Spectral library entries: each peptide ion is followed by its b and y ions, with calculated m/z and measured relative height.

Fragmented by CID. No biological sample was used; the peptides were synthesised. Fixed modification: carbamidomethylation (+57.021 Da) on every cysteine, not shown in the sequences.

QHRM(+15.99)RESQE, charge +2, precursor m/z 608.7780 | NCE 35
mz=854.4050, int=100, label=b6
mz=569.2613, int=78, label=b4
mz=276.1190, int=54, label=y2
mz=535.2514, int=40, label=b8(2+)
mz=1069.4956, int=40, label=b8
mz=544.7487, int=30, label=y8(2+)
mz=725.3624, int=30, label=b5
mz=427.7061, int=29, label=b6(2+)
mz=476.2193, int=28, label=y7(2+)
mz=941.4370, int=25, label=b7
mz=363.1510, int=22, label=y3
mz=492.1936, int=16, label=y4
mz=795.3301, int=16, label=y6
mz=422.2259, int=8, label=b3
mz=1088.4901, int=6, label=y8
mz=471.2221, int=5, label=b7(2+)
mz=951.4313, int=5, label=y7
mz=266.1248, int=3, label=b2
mz=648.2947, int=3, label=y5
mz=285.1343, int=2, label=b4(2+)

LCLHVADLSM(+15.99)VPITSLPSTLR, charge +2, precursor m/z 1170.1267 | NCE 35
mz=1084.6361, int=100, label=y10
mz=1255.6173, int=52, label=b11
mz=573.3355, int=25, label=y5
mz=1716.9200, int=24, label=y16
mz=922.4815, int=23, label=b8
mz=1417.7720, int=23, label=y13
mz=1183.7045, int=19, label=y11
mz=809.3975, int=17, label=b7
mz=623.3334, int=16, label=b5
mz=874.4993, int=16, label=y8
mz=977.0273, int=15, label=y18(2+)
mz=1530.8560, int=15, label=y14
mz=1645.8829, int=13, label=y15
mz=694.3705, int=11, label=b6
mz=773.4516, int=11, label=y7
mz=1009.5135, int=10, label=b9
mz=1156.5490, int=9, label=b10
mz=1766.9180, int=9, label=b16
mz=686.4196, int=8, label=y6
mz=1330.7399, int=8, label=y12
mz=1465.7542, int=8, label=b13
mz=1653.8339, int=8, label=b15
mz=524.2650, int=7, label=b4
mz=1815.9884, int=7, label=y17
mz=1033.5693, int=6, label=y19(2+)
mz=1113.5847, int=5, label=y20(2+)
mz=987.5833, int=3, label=y9
mz=1566.8019, int=3, label=b14
mz=823.4451, int=2, label=y15(2+)
mz=883.9626, int=2, label=b16(2+)
mz=1026.5288, int=2, label=b19(2+)
mz=1083.0709, int=2, label=b20(2+)
mz=1352.6702, int=2, label=b12
mz=858.9637, int=1, label=y16(2+)
mz=976.0050, int=1, label=b18(2+)

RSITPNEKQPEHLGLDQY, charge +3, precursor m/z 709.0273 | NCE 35
mz=765.9048, int=100, label=b13(2+)
mz=908.4710, int=80, label=b16(2+)
mz=527.7856, int=42, label=b9(2+)
mz=972.5003, int=36, label=b17(2+)
mz=1071.5105, int=30, label=y9
mz=850.9576, int=29, label=b15(2+)
mz=595.2722, int=28, label=y5
mz=600.2882, int=28, label=y10(2+)
mz=669.3679, int=25, label=b6
mz=798.4105, int=23, label=b7
mz=664.3357, int=22, label=y11(2+)
mz=926.5054, int=22, label=b8
mz=458.2722, int=17, label=b4
mz=310.1397, int=14, label=y2
mz=640.8333, int=14, label=b11(2+)
mz=538.2507, int=13, label=y4
mz=576.3120, int=13, label=b10(2+)
mz=794.4155, int=13, label=b14(2+)
mz=536.2589, int=9, label=y9(2+)
mz=845.4152, int=9, label=y7
mz=244.1404, int=7, label=b2
mz=399.7089, int=7, label=b7(2+)
mz=834.4048, int=7, label=y14(2+)
mz=357.2245, int=6, label=b3
mz=1054.5640, int=6, label=b9
mz=425.1667, int=4, label=y3
mz=487.7325, int=4, label=y8(2+)
mz=555.3250, int=4, label=b5
mz=728.8570, int=4, label=y12(2+)
mz=785.8784, int=4, label=y13(2+)
mz=884.9286, int=4, label=y15(2+)
mz=974.4578, int=4, label=y8
mz=1199.5691, int=4, label=y10
mz=1280.6593, int=4, label=b11
mz=423.2112, int=3, label=y7(2+)
mz=463.7563, int=3, label=b8(2+)
mz=984.9867, int=3, label=y17(2+)
mz=229.6397, int=1, label=b4(2+)

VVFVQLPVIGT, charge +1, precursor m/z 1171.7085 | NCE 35
mz=995.6288, int=100, label=b9
mz=1052.6503, int=46, label=b10
mz=686.4236, int=43, label=b6
mz=882.5447, int=28, label=b8
mz=486.2922, int=9, label=y5
mz=599.3763, int=3, label=y6
mz=783.4763, int=3, label=b7
mz=826.5033, int=3, label=y8
mz=973.5717, int=2, label=y9
mz=346.2125, int=1, label=b3
mz=727.4349, int=1, label=y7

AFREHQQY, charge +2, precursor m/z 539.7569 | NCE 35
mz=449.2199, int=100, label=b7(2+)
mz=641.3154, int=44, label=b5
mz=769.3740, int=38, label=b6
mz=385.1906, int=19, label=b6(2+)
mz=504.2565, int=9, label=b4
mz=310.1397, int=8, label=y2
mz=375.2139, int=6, label=b3
mz=438.1983, int=5, label=y3
mz=182.0812, int=4, label=y1
mz=430.7041, int=3, label=y6(2+)
mz=575.2573, int=3, label=y4
mz=704.2998, int=3, label=y5
mz=860.4009, int=3, label=y6
mz=321.1613, int=1, label=b5(2+)
mz=897.4326, int=1, label=b7

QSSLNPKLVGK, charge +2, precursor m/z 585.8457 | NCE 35
mz=641.4344, int=100, label=y6
mz=512.7929, int=60, label=b10(2+)
mz=1042.6255, int=60, label=y10
mz=755.4774, int=40, label=y7
mz=955.5935, int=40, label=y9
mz=967.5571, int=40, label=b9
mz=204.1343, int=20, label=y2
mz=478.3004, int=20, label=y9(2+)
mz=521.8164, int=20, label=y10(2+)
mz=868.5615, int=20, label=y8

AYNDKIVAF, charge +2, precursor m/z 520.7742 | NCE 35
mz=804.4250, int=100, label=b7
mz=875.4622, int=92, label=b8
mz=806.4407, int=58, label=y7
mz=237.1234, int=51, label=y2
mz=166.0863, int=38, label=y1
mz=438.2347, int=23, label=b8(2+)
mz=705.3566, int=17, label=b6
mz=235.1077, int=15, label=b2
mz=692.3978, int=10, label=y6
mz=336.1918, int=9, label=y3
mz=592.2725, int=6, label=b5
mz=464.1776, int=5, label=b4
mz=485.2556, int=5, label=y8(2+)
mz=449.2758, int=4, label=y4
mz=577.3708, int=4, label=y5
mz=349.1506, int=2, label=b3
mz=402.7162, int=2, label=b7(2+)
mz=403.7240, int=2, label=y7(2+)

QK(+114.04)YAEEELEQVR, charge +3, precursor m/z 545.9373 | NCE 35
mz=531.2885, int=100, label=y4
mz=534.2671, int=47, label=b3
mz=644.3726, int=44, label=y5
mz=496.7196, int=42, label=b7(2+)
mz=402.2459, int=39, label=y3
mz=617.7830, int=26, label=b9(2+)
mz=731.3464, int=23, label=b11(2+)
mz=681.8123, int=21, label=b10(2+)
mz=322.6899, int=20, label=y5(2+)
mz=274.1874, int=16, label=y2
mz=175.1190, int=13, label=y1
mz=432.1983, int=13, label=b6(2+)
mz=773.4152, int=11, label=y6
mz=992.4319, int=11, label=b7
mz=387.2112, int=10, label=y6(2+)
mz=605.3042, int=9, label=b4
mz=451.7325, int=8, label=y7(2+)
mz=863.3893, int=8, label=b6
mz=516.2538, int=7, label=y8(2+)
mz=633.3041, int=7, label=y10(2+)
mz=734.3468, int=7, label=b5
mz=371.2037, int=5, label=b2
mz=553.2617, int=5, label=b8(2+)
mz=266.1479, int=2, label=y4(2+)
mz=367.6770, int=2, label=b5(2+)
mz=754.3730, int=2, label=y11(2+)
mz=902.4578, int=2, label=y7
mz=186.1055, int=1, label=b2(2+)
mz=1105.5160, int=1, label=b8

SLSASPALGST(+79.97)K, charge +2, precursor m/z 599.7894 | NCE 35
mz=998.4554, int=100, label=y10
mz=753.3542, int=88, label=y7
mz=840.3863, int=62, label=y8
mz=499.7314, int=57, label=y10(2+)
mz=911.4234, int=36, label=y9
mz=472.1803, int=28, label=y4
mz=201.1234, int=22, label=b2
mz=543.2773, int=22, label=b6
mz=446.2245, int=20, label=b5
mz=784.4199, int=17, label=b9
mz=585.2643, int=15, label=y5
mz=288.1554, int=10, label=b3
mz=556.2734, int=10, label=y11(2+)
mz=727.3985, int=9, label=b8
mz=359.1925, int=8, label=b4
mz=456.2153, int=8, label=y9(2+)
mz=1052.4659, int=8, label=b11
mz=415.1588, int=7, label=y3
mz=328.1268, int=6, label=y2
mz=656.3015, int=5, label=y6
mz=377.1808, int=4, label=y7(2+)
mz=420.6968, int=4, label=y8(2+)
mz=871.4520, int=3, label=b10
mz=614.3144, int=2, label=b7

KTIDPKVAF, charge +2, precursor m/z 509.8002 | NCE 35
mz=561.3395, int=100, label=y5
mz=458.2609, int=82, label=b4
mz=890.4982, int=32, label=y8
mz=427.2607, int=28, label=b8(2+)
mz=789.4505, int=12, label=y7
mz=237.1234, int=11, label=y2
mz=683.4086, int=11, label=b6
mz=782.4771, int=11, label=b7
mz=676.3665, int=8, label=y6
mz=166.0863, int=7, label=y1
mz=343.2340, int=5, label=b3
mz=391.7422, int=5, label=b7(2+)
mz=853.5142, int=4, label=b8
mz=230.1499, int=3, label=b2
mz=336.1918, int=3, label=y3
mz=342.2080, int=3, label=b6(2+)
mz=395.2289, int=3, label=y7(2+)
mz=445.7527, int=3, label=y8(2+)
mz=464.2867, int=3, label=y4
mz=229.6341, int=2, label=b4(2+)
mz=281.1734, int=2, label=y5(2+)
mz=338.6869, int=2, label=y6(2+)
mz=555.3137, int=2, label=b5

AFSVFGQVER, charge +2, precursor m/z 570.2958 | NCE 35
mz=735.3784, int=100, label=y6
mz=588.3100, int=70, label=y5
mz=921.4789, int=40, label=y8
mz=552.2817, int=37, label=b5
mz=534.7773, int=32, label=y9(2+)
mz=461.2431, int=16, label=y8(2+)
mz=834.4468, int=16, label=y7
mz=219.1128, int=13, label=b2
mz=405.2133, int=13, label=b4
mz=306.1448, int=11, label=b3
mz=403.2299, int=11, label=y3
mz=531.2885, int=11, label=y4
mz=304.1616, int=10, label=y2
mz=836.4301, int=6, label=b8
mz=965.4727, int=6, label=b9
mz=175.1190, int=5, label=y1
mz=737.3617, int=5, label=b7
mz=368.1928, int=4, label=y6(2+)
mz=609.3031, int=3, label=b6
mz=417.7271, int=1, label=y7(2+)

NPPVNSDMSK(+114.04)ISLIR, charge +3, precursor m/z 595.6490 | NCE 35
mz=488.3191, int=100, label=y4
mz=787.4219, int=94, label=y13(2+)
mz=601.4032, int=49, label=y5
mz=531.3104, int=45, label=y8(2+)
mz=401.2871, int=26, label=y3
mz=689.3614, int=21, label=y11(2+)
mz=288.2030, int=15, label=y2
mz=632.3399, int=13, label=y10(2+)
mz=724.3260, int=13, label=b7
mz=738.8956, int=13, label=y12(2+)
mz=465.7902, int=11, label=y7(2+)
mz=212.1030, int=9, label=b2
mz=422.2742, int=9, label=y6(2+)
mz=855.3665, int=9, label=b8
mz=408.2242, int=8, label=b4
mz=805.9140, int=8, label=b14(2+)
mz=522.2671, int=6, label=b5
mz=649.3139, int=6, label=b11(2+)
mz=692.8299, int=6, label=b12(2+)
mz=749.3719, int=6, label=b13(2+)
mz=835.9484, int=6, label=y14(2+)
mz=843.5411, int=6, label=y6
mz=942.3986, int=6, label=b9
mz=175.1190, int=4, label=y1
mz=301.2052, int=4, label=y5(2+)
mz=609.2991, int=4, label=b6
mz=930.5731, int=4, label=y7
mz=201.1472, int=2, label=y3(2+)

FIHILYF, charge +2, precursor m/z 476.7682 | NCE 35
mz=787.4501, int=100, label=b6
mz=403.2340, int=50, label=y6(2+)
mz=166.0863, int=41, label=y1
mz=329.1496, int=38, label=y2
mz=624.3868, int=38, label=b5
mz=394.2287, int=19, label=b6(2+)
mz=398.2187, int=9, label=b3
mz=511.3027, int=7, label=b4
mz=312.6970, int=5, label=b5(2+)
mz=442.2336, int=4, label=y3
mz=692.3766, int=3, label=y5
mz=555.3177, int=2, label=y4
mz=805.4607, int=2, label=y6
mz=346.6920, int=1, label=y5(2+)

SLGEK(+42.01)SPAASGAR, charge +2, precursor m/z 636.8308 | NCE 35
mz=716.3686, int=100, label=y8
mz=536.7727, int=90, label=y11(2+)
mz=629.3365, int=79, label=y7
mz=886.4741, int=41, label=y9
mz=557.2930, int=28, label=b5
mz=390.2096, int=22, label=y4
mz=443.7407, int=20, label=y9(2+)
mz=1072.5382, int=20, label=y11
mz=883.4520, int=15, label=b9
mz=303.1775, int=14, label=y3
mz=508.2620, int=13, label=y10(2+)
mz=246.1561, int=11, label=y2
mz=461.2467, int=10, label=y5
mz=593.3148, int=10, label=y12(2+)
mz=387.1874, int=9, label=b4
mz=812.4149, int=7, label=b8
mz=532.2838, int=6, label=y6
mz=970.4840, int=6, label=b10
mz=258.1448, int=5, label=b3
mz=644.3250, int=5, label=b6
mz=1098.5426, int=5, label=b12
mz=201.1234, int=4, label=b2
mz=514.2563, int=3, label=b11(2+)
mz=1015.5167, int=3, label=y10
mz=315.1719, int=2, label=y7(2+)
mz=442.2296, int=2, label=b9(2+)
mz=549.7749, int=2, label=b12(2+)
mz=741.3777, int=2, label=b7
mz=1027.5055, int=2, label=b11
mz=371.1925, int=1, label=b7(2+)
mz=406.7111, int=1, label=b8(2+)
mz=485.7456, int=1, label=b10(2+)